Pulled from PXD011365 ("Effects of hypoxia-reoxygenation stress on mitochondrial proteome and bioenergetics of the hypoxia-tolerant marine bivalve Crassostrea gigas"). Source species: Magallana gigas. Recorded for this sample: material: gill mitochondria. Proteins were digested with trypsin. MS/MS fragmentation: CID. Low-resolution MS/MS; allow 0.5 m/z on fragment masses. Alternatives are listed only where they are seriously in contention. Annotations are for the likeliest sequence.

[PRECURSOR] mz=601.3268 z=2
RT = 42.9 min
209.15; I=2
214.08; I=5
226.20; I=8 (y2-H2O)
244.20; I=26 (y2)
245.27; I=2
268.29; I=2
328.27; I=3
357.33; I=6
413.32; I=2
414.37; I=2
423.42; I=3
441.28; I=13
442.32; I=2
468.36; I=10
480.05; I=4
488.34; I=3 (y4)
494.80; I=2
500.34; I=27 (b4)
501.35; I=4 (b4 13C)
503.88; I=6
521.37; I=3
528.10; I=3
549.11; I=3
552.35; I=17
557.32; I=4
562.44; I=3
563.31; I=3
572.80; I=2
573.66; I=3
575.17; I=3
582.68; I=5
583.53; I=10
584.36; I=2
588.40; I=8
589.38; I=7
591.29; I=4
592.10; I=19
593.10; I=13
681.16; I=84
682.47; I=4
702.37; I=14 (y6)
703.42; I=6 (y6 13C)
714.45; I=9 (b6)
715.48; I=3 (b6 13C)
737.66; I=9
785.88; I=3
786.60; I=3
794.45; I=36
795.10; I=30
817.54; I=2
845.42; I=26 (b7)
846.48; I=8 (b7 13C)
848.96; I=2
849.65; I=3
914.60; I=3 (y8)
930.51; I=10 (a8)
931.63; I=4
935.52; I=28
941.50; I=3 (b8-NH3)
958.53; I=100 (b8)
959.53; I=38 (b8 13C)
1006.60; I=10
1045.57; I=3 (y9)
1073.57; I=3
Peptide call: RMPDTLMLPK
Confidence: 0.99
Modified residues: none; Theoretical neutral mass: 1200.6359 Da; Cleavages seen: 6 of 9; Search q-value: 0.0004; Order taken from the database: P3-D4, T5-L6, P9-K10